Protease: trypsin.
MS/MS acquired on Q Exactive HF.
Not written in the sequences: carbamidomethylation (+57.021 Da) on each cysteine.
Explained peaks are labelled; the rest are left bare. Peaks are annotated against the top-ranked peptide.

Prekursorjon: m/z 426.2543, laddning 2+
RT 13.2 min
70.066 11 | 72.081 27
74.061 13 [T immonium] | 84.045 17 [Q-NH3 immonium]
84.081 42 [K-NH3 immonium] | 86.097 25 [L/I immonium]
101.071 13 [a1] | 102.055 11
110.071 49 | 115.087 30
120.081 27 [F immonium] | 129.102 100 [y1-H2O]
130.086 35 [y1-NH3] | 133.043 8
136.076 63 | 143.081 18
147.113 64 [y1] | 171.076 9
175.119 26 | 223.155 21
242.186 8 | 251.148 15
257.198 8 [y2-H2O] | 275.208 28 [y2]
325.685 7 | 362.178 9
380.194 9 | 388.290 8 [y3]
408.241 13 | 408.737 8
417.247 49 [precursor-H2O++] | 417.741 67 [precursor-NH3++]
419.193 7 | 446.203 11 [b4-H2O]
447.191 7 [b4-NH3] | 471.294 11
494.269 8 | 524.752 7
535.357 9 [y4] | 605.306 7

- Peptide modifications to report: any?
  No.

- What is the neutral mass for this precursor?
  850.494 Da, where the mass equals 2 times (m/z − 1.00728).

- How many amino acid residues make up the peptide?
  7 residues long.

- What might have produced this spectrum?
  QSTFIKK 99%